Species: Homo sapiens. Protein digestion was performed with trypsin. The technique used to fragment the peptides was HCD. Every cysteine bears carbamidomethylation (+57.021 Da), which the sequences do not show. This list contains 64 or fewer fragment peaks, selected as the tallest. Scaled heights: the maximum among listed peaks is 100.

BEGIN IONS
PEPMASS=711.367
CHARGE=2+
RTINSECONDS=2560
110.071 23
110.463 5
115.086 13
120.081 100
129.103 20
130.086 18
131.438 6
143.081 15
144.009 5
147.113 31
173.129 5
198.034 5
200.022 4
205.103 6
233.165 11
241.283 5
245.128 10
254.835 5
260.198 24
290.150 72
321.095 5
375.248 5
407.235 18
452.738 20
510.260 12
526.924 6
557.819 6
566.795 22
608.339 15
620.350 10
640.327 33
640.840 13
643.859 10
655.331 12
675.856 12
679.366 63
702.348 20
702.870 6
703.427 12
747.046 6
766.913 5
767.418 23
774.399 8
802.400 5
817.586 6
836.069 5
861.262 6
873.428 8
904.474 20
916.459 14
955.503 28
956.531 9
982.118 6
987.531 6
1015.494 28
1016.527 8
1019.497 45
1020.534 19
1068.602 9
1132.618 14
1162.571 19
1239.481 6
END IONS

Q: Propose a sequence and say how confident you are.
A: AAFIDHFNVM[+15.9949]IK
How sure: 99%
Alternatives: none

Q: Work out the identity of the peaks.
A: 110.07 = immonium H, 115.09 = a2, 120.08 = immonium F, 129.10 = y1-H2O, 130.09 = y1-NH3, 143.08 = b2, 147.11 = y1, 260.20 = y2, 290.15 = b3, 407.24 = y3, 452.74 = y7²⁺, 510.26 = y8²⁺, 566.80 = y9²⁺, 620.35 = y5, 640.33 = y10²⁺, 655.33 = b6, 675.86 = y11²⁺, 679.37 = p-CH4SO²⁺, 702.35 = p-H2O²⁺, 767.42 = y6, 774.40 = a7, 802.40 = b7, 904.47 = y7, 955.50 = y8-CH4SO, 1015.49 = b9, 1019.50 = y8

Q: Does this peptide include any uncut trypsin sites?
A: The peptide contains none.

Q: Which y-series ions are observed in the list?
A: y1, y2, y3, y5, y6, y7, y8, y9, y10 and y11.

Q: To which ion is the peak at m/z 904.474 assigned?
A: m/z 904.474 is labelled y7, which refers to the last 7 residues (HFNVMIK), charge 1+.